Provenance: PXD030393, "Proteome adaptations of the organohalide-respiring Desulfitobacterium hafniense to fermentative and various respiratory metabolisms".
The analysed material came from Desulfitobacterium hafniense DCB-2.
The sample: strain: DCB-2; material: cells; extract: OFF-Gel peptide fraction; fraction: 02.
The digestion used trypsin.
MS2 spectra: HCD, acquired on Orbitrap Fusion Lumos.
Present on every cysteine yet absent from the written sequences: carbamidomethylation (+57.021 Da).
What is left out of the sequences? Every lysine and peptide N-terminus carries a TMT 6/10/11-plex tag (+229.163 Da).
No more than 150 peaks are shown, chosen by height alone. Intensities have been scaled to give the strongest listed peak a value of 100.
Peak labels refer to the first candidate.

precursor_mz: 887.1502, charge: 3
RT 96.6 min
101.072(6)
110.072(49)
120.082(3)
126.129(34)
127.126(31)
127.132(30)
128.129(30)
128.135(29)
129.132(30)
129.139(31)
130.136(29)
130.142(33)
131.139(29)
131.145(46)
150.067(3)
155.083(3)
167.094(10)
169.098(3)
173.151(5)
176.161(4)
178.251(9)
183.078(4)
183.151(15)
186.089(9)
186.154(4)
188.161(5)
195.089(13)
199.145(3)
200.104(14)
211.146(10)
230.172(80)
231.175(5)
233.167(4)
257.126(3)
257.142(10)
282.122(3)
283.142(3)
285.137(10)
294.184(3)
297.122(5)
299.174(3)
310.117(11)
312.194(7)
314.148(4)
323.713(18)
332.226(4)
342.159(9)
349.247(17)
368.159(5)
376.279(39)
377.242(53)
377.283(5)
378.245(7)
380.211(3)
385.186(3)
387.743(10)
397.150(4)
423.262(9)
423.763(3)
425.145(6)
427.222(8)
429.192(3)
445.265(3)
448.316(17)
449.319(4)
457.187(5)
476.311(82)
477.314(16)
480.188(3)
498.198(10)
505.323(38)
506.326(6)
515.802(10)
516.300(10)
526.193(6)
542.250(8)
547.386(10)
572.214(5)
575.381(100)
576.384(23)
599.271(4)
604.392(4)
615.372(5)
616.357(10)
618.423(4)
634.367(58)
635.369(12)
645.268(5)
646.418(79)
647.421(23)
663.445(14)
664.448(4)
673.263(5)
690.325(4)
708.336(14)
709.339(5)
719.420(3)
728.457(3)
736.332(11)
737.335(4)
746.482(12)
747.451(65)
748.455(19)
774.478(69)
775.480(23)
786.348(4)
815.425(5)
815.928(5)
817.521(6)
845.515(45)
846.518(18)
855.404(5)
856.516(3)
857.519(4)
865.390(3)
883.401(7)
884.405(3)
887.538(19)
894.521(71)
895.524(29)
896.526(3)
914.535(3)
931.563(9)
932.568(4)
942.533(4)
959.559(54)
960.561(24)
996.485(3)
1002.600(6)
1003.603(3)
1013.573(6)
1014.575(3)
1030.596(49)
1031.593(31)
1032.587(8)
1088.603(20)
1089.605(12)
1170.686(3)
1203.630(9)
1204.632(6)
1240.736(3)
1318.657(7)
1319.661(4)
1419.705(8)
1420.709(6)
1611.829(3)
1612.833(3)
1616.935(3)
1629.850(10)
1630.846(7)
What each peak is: 101.07 [immonium Q], 110.07 [immonium H], 120.08 [immonium F], 126.13 [reporter], 127.13 [reporter], 127.13 [reporter], 128.13 [reporter], 128.14 [reporter], 129.13 [reporter], 129.14 [reporter], 130.14 [reporter], 130.14 [reporter], 131.14 [reporter], 131.15 [reporter], 167.09 [int. GH-CO], 169.10 [int. AP], 183.15 [int. PL-CO], 186.09 [int. AN], 195.09 [int. GH], 199.15 [int. VV], 200.10 [int. AQ], 211.15 [int. PL], 230.17 [whole tag], 231.18 [whole tag isotope], 257.13 [int. ANA], 257.14 [int. HF-CO], 283.14 [int. NAP], 285.14 [int. HF], 294.18 [int. PLT-H2O], 299.17 [int. VAQ], 310.12 [int. DGH], 312.19 [int. PLT], 314.15 [int. QAN], 342.16 [int. GHF], 349.25 [a1], 376.28 [y1], 377.24 [b1], 377.28 [y1 isotope], 378.25 [b1 isotope], 385.19 [int. AQAN], 425.15 [int. DDGH], 427.22 [int. PLTD], 448.32 [a2], 449.32 [a2 isotope], 457.19 [int. DGHF], 476.31 [b2], 477.31 [b2 isotope], 505.32 [y2], 506.33 [y2 isotope], 542.25 [int. PLTDD], 547.39 [a3], 575.38 [b3], 576.38 [b3 isotope], 599.27 [int. PLTDDG], 616.36 [y3-H2O], 618.42 [a4], 634.37 [y3], 635.37 [y3 isotope], 646.42 [b4], 647.42 [b4 isotope], 746.48 [a5], 747.45 [y4], 748.46 [y4 isotope], 774.48 [b5], 775.48 [b5 isotope], 815.43 [y12++], 815.93 [y12++ isotope], 817.52 [a6], 845.52 [b6], 846.52 [b6 isotope], 894.52 [y5], 895.52 [y5 isotope], 896.53 [y5 2nd isotope], 931.56 [a7], 932.57 [a7 isotope], 942.53 [b7-NH3], 959.56 [b7], 960.56 [b7 isotope], 1002.60 [a8], 1003.60 [a8 isotope], 1013.57 [b8-NH3], 1014.58 [b8-NH3 isotope], 1030.60 [b8], 1031.59 [b8 isotope], 1088.60 [y7], 1089.61 [y7 isotope], 1203.63 [y8], 1204.63 [y8 isotope], 1240.74 [b10], 1318.66 [y9], 1319.66 [y9 isotope], 1419.71 [y10], 1420.71 [y10 isotope], 1611.83 [b14-NH3], 1612.83 [b14-NH3 isotope], 1629.85 [y12], 1630.85 [y12 isotope]
ID: FVVAQANAPLTDDGHFIEEK
Estimated probability: 99%
Precursor error: +8.6 ppm
Intensity explained: 86%
Bond coverage: 17 of 19
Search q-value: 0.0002
From protein: DNA-directed RNA polymerase subunit beta (rpoB, B8G1V8)
Location: 482-501
Species: Desulfitobacterium hafniense
Precursor neutral mass: 2658.429 Da
Probably co-isolated: TNLGIQVVDEVK, 2+, precursor 887.04. Ions: 445.27 [b2], 604.39 [y3], 615.37 [b4], 719.42 [y4], 728.46 [b5], 856.52 [b6]